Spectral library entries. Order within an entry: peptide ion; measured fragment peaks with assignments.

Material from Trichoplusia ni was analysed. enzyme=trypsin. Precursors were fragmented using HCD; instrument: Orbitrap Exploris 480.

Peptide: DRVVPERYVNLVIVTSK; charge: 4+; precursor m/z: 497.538
614.825 = 100 [b10^2]; 657.370 = 81
671.367 = 55 [b11^2]; 547.345 = 46 [y5]
335.192 = 31 [y3]; 434.260 = 20 [y4]
234.144 = 16 [y2]; 720.901 = 15 [b12^2]
557.806 = 13 [b9^2]; 600.825 = 12
185.165 = 12 [int. LV-CO]; 706.904 = 12
147.113 = 10 [y1]; 129.102 = 9 [y1-H2O]
213.159 = 8 [int. LV]; 646.414 = 7 [y6]
599.857 = 6; 557.312 = 6
130.086 = 5 [y1-NH3]; 371.203 = 5 [b3]
470.271 = 5 [b4]; 543.806 = 4
216.134 = 4 [y2-H2O]; 136.076 = 4 [imm Y]
426.738 = 3 [b7^2]; 759.376 = 3 [int. PERYVN]
613.853 = 3; 317.181 = 3 [y3-H2O]
416.250 = 3 [y4-H2O]; 508.269 = 3 [b8^2]
662.855 = 3 [b11-NH3^2]; 529.334 = 3 [y5-H2O]
272.134 = 3 [b2]; 712.387 = 3 [b12-NH3^2]
698.388 = 3; 606.311 = 2 [b10-NH3^2]
255.108 = 2 [b2-NH3]; 380.192 = 2
592.828 = 2; 314.207 = 2 [int. IVT]
Match confidence: confident, 99%

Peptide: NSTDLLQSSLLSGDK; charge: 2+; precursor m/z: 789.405
1047.568 = 100 [y10]; 934.485 = 90 [y9]
806.421 = 74 [y8]; 129.102 = 61 [y1-H2O]
202.082 = 48 [b2]; 147.113 = 48 [y1]
917.459 = 47 [y9-NH3]; 406.193 = 46 [y4]
418.157 = 46 [b4]; 1198.682 = 41
130.086 = 37 [y1-NH3]; 605.268 = 36
871.943 = 34; 247.118 = 34
1275.676 = 34 [y12]; 719.393 = 32 [y7]
839.444 = 30; 623.279 = 30
219.124 = 29; 1376.720 = 26 [y13]
122.071 = 25; 310.140 = 25
174.087 = 23 [a2]; 1197.687 = 23
519.279 = 23 [y5]; 1160.650 = 23 [y11]
136.076 = 22; 887.087 = 20
887.428 = 19; 871.441 = 19
348.166 = 19; 844.397 = 19
877.430 = 17; 632.362 = 17 [y6]
191.129 = 16; 330.166 = 16 [int. TDL]
319.162 = 16 [y3]; 285.120 = 16 [b3-H2O]
587.258 = 15; 400.147 = 15 [b4-H2O]
Match confidence: confident, 99%

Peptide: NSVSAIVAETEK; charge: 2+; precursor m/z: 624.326
136.076 = 100; 947.505 = 55 [y9]
299.139 = 47; 202.082 = 40 [b2]
676.352 = 31 [y6]; 577.283 = 30 [y5]
174.087 = 29 [a2]; 923.446 = 28
301.151 = 24 [b3]; 283.140 = 23 [b3-H2O]
789.438 = 22 [y7]; 129.102 = 19 [y1-H2O]
377.203 = 18 [y3]; 860.472 = 18 [y8]
493.194 = 14; 184.071 = 13 [b2-H2O]
693.355 = 13; 506.250 = 13 [y4]
1046.571 = 11 [y10]; 147.113 = 11 [y1]
249.123 = 11; 350.171 = 11
332.192 = 11; 522.265 = 10
431.260 = 10; 157.061 = 9
231.098 = 9 [int. ET]; 327.134 = 9
262.086 = 9; 272.161 = 8 [int. SAI]
120.081 = 8; 261.156 = 8
284.125 = 8 [b3-NH3]; 130.086 = 7 [y1-NH3]
392.147 = 7; 333.164 = 7
1086.512 = 7; 159.113 = 7 [int. SV-CO]
133.043 = 7; 187.108 = 7 [int. SV]
Match confidence: confident, 99%